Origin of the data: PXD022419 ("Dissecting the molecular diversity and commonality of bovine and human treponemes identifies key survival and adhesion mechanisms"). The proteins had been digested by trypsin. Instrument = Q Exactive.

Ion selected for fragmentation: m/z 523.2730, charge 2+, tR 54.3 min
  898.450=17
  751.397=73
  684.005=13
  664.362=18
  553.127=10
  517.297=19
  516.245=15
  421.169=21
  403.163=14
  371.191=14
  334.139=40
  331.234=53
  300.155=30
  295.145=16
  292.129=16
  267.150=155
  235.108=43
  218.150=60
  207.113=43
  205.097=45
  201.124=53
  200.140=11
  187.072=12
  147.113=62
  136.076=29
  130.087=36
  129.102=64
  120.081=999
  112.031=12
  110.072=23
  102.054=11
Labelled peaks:
120.081	imm. F
267.150	a2
751.397	y7
129.102	y1-H2O
147.113	y1
218.150	y2
201.124	y2-NH3
331.234	y3
205.097	int. FG
235.108	int. FS
207.113	int. FS-CO
334.139	int. FGE
130.087	y1-NH3
300.155	int. GEL
421.169	int. SFGE
517.297	y5
664.362	y6
295.145	b2
292.129	int. SFG
371.191	int. GELA
187.072	int. GE
102.054	imm. E
200.140	y2-H2O
Ranking:
* FFSFGELAK (confidence 99%)
Modified residues: none; Elemental formula: C52H72N10O13; Share of listed intensity explained: 93%; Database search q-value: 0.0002; Protein match: AMP-binding protein (TPE_0985, S6A3E1); Residues: 60-68; Precursor neutral mass: 1044.531 Da; Order taken from the database: G5-E6